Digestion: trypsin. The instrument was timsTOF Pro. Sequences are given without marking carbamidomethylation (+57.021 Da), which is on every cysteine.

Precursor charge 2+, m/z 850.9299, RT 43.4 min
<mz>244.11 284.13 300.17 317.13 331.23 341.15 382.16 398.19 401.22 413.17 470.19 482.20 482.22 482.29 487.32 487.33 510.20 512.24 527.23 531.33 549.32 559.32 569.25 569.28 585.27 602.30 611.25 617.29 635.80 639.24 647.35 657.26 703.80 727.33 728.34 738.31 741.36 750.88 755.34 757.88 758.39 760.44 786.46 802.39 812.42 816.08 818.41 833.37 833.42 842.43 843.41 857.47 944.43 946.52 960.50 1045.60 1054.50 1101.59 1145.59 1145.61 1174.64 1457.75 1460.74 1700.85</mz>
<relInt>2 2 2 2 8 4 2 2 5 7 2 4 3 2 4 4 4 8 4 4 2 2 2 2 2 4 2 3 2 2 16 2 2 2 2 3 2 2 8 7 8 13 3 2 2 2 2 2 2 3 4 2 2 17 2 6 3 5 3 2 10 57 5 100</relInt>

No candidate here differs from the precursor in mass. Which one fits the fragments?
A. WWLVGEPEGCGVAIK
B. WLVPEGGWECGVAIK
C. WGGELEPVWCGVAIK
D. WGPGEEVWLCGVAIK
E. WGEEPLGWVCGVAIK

The answer is WGPGEEVWLCGVAIK, option D. Matching b and y ions: 6 for A, 6 for B, 8 for C, 14 for D and 7 for E.

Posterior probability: 0.99
Marked peaks: 244.11 -> b2 | 284.13 -> PGE internal | 317.13 -> CGV internal | 331.23 -> y3 | 341.15 -> GPGE internal | 398.19 -> b4 | 413.17 -> PGEE internal | 487.33 -> y5 | 512.24 -> PGEEV internal | 527.23 -> b5 | 647.35 -> y6 | 755.34 -> b7 | 757.88 -> y14++ | 760.44 -> y7 | 842.43 -> p-NH3++ | 946.52 -> y8 | 1045.60 -> y9 | 1054.50 -> b9 | 1174.64 -> y10 | 1457.75 -> y13 | 1700.85 -> p